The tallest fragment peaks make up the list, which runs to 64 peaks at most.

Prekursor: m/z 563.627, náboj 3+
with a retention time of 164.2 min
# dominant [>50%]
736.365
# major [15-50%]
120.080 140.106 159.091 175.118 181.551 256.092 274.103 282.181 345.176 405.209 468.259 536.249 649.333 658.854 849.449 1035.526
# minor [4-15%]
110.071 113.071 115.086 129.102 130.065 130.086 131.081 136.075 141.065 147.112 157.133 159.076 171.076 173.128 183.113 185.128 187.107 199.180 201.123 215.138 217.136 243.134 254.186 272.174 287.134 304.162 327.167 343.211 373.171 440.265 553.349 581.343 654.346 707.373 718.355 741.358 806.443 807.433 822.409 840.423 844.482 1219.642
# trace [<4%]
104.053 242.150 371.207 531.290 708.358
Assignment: GTDVPK(+56.03)WISIMTER - 90%
PTMs: propionylation on K6 | Theoretical neutral mass: 1687.8603 Da | Explained intensity: 70% | Bond coverage: 12 of 13 | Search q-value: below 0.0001 | Measured neutral mass: 1687.859 Da
Marked peaks:
ion	m/z
imm(M)	104.053
a2	131.081
b2-H2O	141.065
b2	159.076
imm(W)	159.091
internal IS-CO	173.128
y1	175.118
internal IS-H2O	183.113
internal IS	201.123
internal PK(+56.03)-CO	254.186
b3-H2O	256.092
b3	274.103
internal PK(+56.03)	282.181
y2-NH3	287.134
y2	304.162
internal K(+56.03)W-CO	343.211
a4	345.176
internal K(+56.03)W	371.207
b4	373.171
y3	405.209
internal PK(+56.03)W	468.259
y4	536.249
internal PK(+56.03)WI	581.343
y5	649.333
b6	654.346
y10 2+	658.854
y6-H2O	718.355
y6	736.365
b7-H2O	822.409
b7	840.423
y7	849.449
y8	1035.526
y9	1219.642

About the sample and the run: The study's record names Escherichia coli and Homo sapiens. Sample conditions: strain: A549; material: cells; treatment: 4% formaldehyde fixation; dose: 1 mM labeling reagent; time: 30 min labeling; medium: Ham's F-12K with 10% FBS. Digestion protease: trypsin. The instrument was Orbitrap Eclipse, and the fragmentation method was HCD.